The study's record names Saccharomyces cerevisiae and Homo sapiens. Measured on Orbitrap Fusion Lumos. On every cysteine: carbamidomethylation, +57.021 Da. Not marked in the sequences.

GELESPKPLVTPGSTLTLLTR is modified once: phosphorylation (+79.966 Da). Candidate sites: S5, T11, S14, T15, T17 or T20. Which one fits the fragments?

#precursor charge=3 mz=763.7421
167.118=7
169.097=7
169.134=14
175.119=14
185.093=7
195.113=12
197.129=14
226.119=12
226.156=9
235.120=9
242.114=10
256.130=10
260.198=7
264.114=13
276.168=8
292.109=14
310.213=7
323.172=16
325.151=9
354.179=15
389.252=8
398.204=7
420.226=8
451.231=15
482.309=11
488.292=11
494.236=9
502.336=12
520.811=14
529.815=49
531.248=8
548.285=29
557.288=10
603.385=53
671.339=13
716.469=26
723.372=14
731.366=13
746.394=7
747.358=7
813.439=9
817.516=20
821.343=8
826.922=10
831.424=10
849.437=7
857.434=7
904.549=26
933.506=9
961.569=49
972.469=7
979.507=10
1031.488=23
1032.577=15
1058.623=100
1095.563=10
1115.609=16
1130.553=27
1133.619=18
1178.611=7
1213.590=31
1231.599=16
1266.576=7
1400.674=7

Position of the modification: S5. Written out: GELES(+79.97)PKPLVTPGSTLTLLTR. It is S5, and not T11, that fits b7 at 821.343, b9 at 1031.488 and b10 at 1130.553. The assignment to S5 agrees with y10++ at 529.815, y9 at 961.569 and y10 at 1058.623, while the assignment to S14 does not. The observation of y10++ at 529.815, y9 at 961.569 and y10 at 1058.623 is consistent with S5 and inconsistent with T15.

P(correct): 99%
Fragment assignments: y1 at 175.119, int PK at 226.156, int PGS at 242.114, int TPG at 256.130, y2 at 276.168, int PLV at 310.213, y3 at 389.252, y4 at 502.336, y10-H2O++ at 520.811, y10++ at 529.815, int PGSTLT at 557.288, y5 at 603.385, y6 at 716.469, b7-H3PO4 at 723.372, y7 at 817.516, b7 at 821.343, y8 at 904.549, b9-H3PO4 at 933.506, y9 at 961.569, b9 at 1031.488, b10-H3PO4 at 1032.577, y10 at 1058.623, b10 at 1130.553, b11-H3PO4 at 1133.619, b11-H2O at 1213.590, b11 at 1231.599